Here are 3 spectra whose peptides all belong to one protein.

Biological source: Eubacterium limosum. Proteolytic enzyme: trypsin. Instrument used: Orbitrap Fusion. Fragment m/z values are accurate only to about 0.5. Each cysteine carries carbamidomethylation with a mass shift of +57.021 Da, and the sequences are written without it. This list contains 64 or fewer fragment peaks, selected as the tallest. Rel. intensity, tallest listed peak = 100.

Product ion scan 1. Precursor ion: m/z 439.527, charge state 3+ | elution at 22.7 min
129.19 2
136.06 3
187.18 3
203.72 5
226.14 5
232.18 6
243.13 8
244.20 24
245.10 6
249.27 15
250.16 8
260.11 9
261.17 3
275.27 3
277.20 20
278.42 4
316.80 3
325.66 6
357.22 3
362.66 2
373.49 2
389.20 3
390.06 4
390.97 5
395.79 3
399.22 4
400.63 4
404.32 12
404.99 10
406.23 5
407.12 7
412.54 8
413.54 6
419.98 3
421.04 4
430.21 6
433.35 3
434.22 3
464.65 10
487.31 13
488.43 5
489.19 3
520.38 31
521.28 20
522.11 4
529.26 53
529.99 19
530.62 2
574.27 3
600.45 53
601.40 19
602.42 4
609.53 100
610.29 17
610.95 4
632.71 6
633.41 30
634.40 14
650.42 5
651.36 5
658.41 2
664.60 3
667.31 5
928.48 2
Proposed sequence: VCEMFEDMKK - 99%
Assigned peaks:
| m/z | ion |
|---|---|
| 129.19 | y1-H2O+ |
| 232.18 | a2+ |
| 260.11 | b2+ |
| 275.27 | y2+ |
| 464.65 | y7++ |
| 520.38 | b4+ or y8-H2O++ |
| 529.26 | y8++ |
| 600.45 | y9-H2O++ |
| 609.53 | y9++ |
| 650.42 | y5+ |
| 667.31 | b5+ |
| 928.48 | y7+ |

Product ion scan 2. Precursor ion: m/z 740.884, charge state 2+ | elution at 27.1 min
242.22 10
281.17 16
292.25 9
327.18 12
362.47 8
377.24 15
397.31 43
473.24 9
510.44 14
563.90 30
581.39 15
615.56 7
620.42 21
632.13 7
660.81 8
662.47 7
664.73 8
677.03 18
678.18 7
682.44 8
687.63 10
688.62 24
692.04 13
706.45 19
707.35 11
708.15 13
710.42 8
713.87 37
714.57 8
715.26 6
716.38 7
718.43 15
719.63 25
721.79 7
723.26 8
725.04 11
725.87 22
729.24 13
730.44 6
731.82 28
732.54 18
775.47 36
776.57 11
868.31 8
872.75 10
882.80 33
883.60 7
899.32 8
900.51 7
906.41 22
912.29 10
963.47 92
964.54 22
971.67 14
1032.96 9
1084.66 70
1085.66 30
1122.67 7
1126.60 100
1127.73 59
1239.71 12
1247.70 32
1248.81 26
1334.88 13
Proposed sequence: AGLIYGMGHAIYSK - 99%
Assigned peaks:
| m/z | ion |
|---|---|
| 242.22 | b3+ |
| 397.31 | y3+ |
| 510.44 | y4+ |
| 563.90 | y10++ |
| 581.39 | y5+ |
| 620.42 | y11++ |
| 677.03 | y12++ |
| 706.45 | b7+ |
| 707.35 | b7+ isotope |
| 718.43 | y6+ |
| 731.82 | prec-H2O++ |
| 775.47 | y7+ |
| 776.57 | y7+ isotope |
| 900.51 | b9+ |
| 906.41 | y8+ |
| 963.47 | y9+ |
| 964.54 | y9+ isotope |
| 971.67 | b10+ |
| 1084.66 | b11+ |
| 1085.66 | b11+ isotope |
| 1126.60 | y10+ |
| 1127.73 | y10+ isotope |
| 1239.71 | y11+ |
| 1247.70 | b12+ |
| 1248.81 | b12+ isotope |

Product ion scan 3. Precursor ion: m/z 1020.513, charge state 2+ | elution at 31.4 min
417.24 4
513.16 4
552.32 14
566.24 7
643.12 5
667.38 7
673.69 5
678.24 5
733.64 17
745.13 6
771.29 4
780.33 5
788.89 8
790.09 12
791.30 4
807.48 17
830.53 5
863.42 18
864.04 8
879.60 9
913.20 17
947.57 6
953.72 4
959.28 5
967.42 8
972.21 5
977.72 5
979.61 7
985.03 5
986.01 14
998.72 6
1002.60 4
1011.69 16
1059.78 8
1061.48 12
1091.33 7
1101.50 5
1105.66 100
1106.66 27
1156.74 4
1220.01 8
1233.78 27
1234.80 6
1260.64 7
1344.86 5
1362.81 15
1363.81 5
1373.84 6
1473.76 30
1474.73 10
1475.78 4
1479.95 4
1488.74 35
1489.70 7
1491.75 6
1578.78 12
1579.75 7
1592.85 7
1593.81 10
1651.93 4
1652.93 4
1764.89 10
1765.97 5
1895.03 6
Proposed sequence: TNVFSEEKPEVLDYIEK - 99%
Assigned peaks:
| m/z | ion |
|---|---|
| 552.32 | y4+ |
| 667.38 | y5+ |
| 678.24 | b6+ |
| 790.09 | y13++ |
| 807.48 | b7+ |
| 863.42 | y14++ |
| 879.60 | y7+ |
| 913.20 | y15++ |
| 947.57 | b16++ |
| 1011.69 | prec-H2O++ |
| 1105.66 | y9+ |
| 1106.66 | y9+ isotope |
| 1233.78 | y10+ |
| 1234.80 | y10+ isotope |
| 1260.64 | b11+ |
| 1344.86 | y11-H2O+ |
| 1362.81 | y11+ |
| 1363.81 | y11+ isotope |
| 1373.84 | b12+ |
| 1473.76 | y12-H2O+ |
| 1474.73 | y12-H2O+ isotope |
| 1488.74 | b13+ |
| 1489.70 | b13+ isotope |
| 1491.75 | y12+ |
| 1578.78 | y13+ |
| 1579.75 | y13+ isotope |
| 1651.93 | b14+ |
| 1652.93 | b14+ isotope |
| 1764.89 | b15+ |
| 1765.97 | b15+ isotope |

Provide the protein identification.
Citrate synthase (B2M23_17935, A0A1H0MUU0).

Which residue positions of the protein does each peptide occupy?
TNVFSEEKPEVLDYIEK (2-18), VCEMFEDMKK (287-296), AGLIYGMGHAIYSK (323-336).

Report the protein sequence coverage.
Of 453 residues, they cover 41 (9%).